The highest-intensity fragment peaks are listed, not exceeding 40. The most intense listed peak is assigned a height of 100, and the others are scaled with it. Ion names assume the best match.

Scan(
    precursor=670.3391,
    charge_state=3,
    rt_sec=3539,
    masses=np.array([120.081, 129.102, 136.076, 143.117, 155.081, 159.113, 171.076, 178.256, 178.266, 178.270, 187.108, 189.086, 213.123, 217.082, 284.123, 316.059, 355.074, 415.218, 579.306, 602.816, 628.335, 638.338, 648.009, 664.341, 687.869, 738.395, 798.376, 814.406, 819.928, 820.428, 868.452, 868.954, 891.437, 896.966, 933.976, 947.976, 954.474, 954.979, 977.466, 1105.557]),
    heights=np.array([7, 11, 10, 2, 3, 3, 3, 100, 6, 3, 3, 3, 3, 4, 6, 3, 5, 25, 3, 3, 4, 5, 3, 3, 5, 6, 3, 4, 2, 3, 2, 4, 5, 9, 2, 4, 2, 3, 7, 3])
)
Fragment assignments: 628.335 is y5+, 814.406 is y7+, 977.466 is y8+, 1105.557 is y9+, 602.816 is y10++, 638.338 is y11++, 687.869 is y12++, 738.395 is y13++, 819.928 is y14++, 868.452 is y15++, 579.306 is y15+++, 896.966 is y16++, 954.474 is y17++, 217.082 is b2+, 189.086 is a2+, 664.341 is p-H2O+++, 136.076 is Y immonium, 820.428 is y14++ isotope, 868.954 is y15++ isotope, 954.979 is y17++ isotope
Best match: TDGPYTVAVKYADQEVPR
ID confidence: 0.99
Mods: none; Chemical formula: C89H137N23O30; Theoretical neutral mass: 2007.9902 Da; Explained intensity: 30%; Cleavages seen: 12 of 17; Protein's organism: Homo sapiens; Order taken from the database: A12-D13, Q14-R18

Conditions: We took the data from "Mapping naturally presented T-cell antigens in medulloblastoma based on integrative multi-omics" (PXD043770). The sample is from Homo sapiens. Recorded for this sample: material: brain tumor tissue; clinical group: medulloblastoma; extract: HLA class II immunoprecipitation (Tü39 and L243). Protease: none. Instrument and fragmentation method: Orbitrap Fusion Lumos, HCD.